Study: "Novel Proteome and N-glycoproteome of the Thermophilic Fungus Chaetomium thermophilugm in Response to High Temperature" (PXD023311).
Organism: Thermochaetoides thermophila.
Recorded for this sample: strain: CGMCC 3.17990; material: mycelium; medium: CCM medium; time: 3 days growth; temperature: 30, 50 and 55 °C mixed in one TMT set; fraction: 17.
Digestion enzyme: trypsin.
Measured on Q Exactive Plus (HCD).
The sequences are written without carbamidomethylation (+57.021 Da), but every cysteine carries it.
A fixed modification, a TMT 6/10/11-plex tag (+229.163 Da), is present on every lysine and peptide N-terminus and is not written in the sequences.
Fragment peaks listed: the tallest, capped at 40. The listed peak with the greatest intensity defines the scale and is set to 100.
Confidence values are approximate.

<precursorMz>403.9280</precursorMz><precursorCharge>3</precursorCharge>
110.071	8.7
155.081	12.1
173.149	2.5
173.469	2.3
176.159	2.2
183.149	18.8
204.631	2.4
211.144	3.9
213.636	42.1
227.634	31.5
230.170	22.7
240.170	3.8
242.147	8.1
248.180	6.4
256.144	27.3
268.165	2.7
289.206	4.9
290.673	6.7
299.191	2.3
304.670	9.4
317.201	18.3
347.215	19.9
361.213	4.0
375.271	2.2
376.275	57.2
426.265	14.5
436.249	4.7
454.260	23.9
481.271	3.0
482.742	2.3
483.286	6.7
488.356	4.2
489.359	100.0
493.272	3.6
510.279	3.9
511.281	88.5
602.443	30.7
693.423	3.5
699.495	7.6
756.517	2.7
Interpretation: SHGPILK
Probability correct: 0.99
Modifications: only the fixed ones; Intensity explained: 81%; Bond coverage: 6 of 6; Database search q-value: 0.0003; Measured neutral mass: 1208.762 Da
Peak annotations:
376.28 → y1 +K
489.36 → y2 +L
602.44 → y3 +I
699.50 → y4 +P
756.52 → y5 +G
317.20 → b1 +S
454.26 → b2 +H
227.63 → b2++
511.28 → b3 +G
256.14 → b3++
304.67 → b4++ +P
361.21 → b5++ +I
436.25 → b2-H2O
493.27 → b3-H2O
289.21 → a1
426.27 → a2
483.29 → a3
155.08 → internal GP
183.15 → internal PI-CO
211.14 → internal PI
268.17 → internal GPI
110.07 → H immonium
230.17 → intact tag